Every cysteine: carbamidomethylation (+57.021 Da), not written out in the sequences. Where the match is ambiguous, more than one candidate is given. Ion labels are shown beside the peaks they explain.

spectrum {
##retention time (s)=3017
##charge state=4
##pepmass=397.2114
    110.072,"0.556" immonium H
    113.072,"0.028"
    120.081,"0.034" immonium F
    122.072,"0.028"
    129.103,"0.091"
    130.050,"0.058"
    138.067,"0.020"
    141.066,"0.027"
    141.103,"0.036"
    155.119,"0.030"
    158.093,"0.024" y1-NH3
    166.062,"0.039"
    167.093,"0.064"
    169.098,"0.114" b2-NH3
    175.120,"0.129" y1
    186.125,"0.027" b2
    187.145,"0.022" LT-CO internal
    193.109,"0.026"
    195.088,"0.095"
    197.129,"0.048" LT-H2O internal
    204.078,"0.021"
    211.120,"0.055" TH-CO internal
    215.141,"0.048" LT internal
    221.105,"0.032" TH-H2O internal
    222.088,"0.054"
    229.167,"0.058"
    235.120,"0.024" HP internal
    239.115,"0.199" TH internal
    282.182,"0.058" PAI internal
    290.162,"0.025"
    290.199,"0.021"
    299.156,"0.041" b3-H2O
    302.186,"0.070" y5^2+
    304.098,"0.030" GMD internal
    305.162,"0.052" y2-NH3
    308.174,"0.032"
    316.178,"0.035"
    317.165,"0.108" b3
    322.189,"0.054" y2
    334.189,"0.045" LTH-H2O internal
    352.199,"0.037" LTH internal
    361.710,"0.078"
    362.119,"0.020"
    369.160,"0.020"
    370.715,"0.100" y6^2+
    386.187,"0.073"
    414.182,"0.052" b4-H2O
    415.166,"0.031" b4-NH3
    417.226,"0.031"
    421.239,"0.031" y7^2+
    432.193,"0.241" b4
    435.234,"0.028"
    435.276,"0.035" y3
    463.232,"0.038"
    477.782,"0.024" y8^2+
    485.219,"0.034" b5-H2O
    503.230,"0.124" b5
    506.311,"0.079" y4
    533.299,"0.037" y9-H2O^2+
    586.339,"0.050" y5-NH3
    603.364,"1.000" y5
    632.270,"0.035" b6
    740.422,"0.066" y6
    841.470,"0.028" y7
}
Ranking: {"KGMDAELTHPAIFR": "near certain, 99%"}
PTMs: none
Calculated mass: 1584.8082 Da
Backbone bonds with an ion: 12 of 13
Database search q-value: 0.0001
Protein match: Putative PQQ biosynthesis protein C (pqqC, Q1PYI1)
Location: 90-103

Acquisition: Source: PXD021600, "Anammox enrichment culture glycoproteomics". The study covers Candidatus Kuenenia stuttgartensis and Candidatus Brocadia sapporoensis. Recorded for this sample: material: enrichment culture biomass. The digestion used trypsin. Spectra were recorded on Q Exactive using HCD fragmentation.